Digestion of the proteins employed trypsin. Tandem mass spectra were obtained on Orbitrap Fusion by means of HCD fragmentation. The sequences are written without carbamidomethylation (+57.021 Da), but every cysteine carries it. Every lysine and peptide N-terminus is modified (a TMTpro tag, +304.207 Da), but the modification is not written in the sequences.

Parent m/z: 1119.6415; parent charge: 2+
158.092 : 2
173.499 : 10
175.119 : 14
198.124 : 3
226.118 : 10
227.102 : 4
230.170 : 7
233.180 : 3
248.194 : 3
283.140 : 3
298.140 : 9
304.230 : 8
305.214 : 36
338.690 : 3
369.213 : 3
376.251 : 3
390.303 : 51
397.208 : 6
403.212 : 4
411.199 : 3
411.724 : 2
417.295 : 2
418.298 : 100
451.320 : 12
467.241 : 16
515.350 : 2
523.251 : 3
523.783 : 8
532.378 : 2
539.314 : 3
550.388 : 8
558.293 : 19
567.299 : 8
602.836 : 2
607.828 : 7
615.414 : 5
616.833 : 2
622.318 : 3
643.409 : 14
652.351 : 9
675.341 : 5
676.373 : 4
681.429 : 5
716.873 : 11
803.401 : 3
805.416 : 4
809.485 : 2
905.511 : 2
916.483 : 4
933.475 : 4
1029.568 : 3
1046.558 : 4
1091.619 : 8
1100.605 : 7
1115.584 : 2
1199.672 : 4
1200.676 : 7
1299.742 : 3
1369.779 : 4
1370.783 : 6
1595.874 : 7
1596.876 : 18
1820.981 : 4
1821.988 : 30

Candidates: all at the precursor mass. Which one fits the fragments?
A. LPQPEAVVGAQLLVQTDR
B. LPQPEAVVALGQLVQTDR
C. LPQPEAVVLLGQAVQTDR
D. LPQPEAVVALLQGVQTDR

D

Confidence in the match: secure
Identified fragments:
  175.12 y1
  675.34 y6
  803.40 y7
  916.48 y8
  1029.57 y9
  1100.61 y10
  1199.67 y11
  1369.78 y13
  1595.87 y15
  1820.98 y17
  418.30 b1
  515.35 b2
  643.41 b3
  158.09 y1-NH3
  390.30 a1
  615.41 a3
  198.12 int PQ-CO
  226.12 int PQ
  227.10 int PE
  298.14 int PEA
  397.21 int PEAV
  523.25 int PQPEA
  622.32 int PQPEAV
  305.21 whole tag
  1370.78 y13 isotope
Likely also present: AYHEQLSVAEITNACFEPANQMVK, 3+, precursor 1120.24. Ions: y1 451.32, b2 539.31, y2 550.39, b3 676.37, y3 681.43, b4 805.42, y4 809.49, b5 933.48, b6 1046.56, y7 1091.62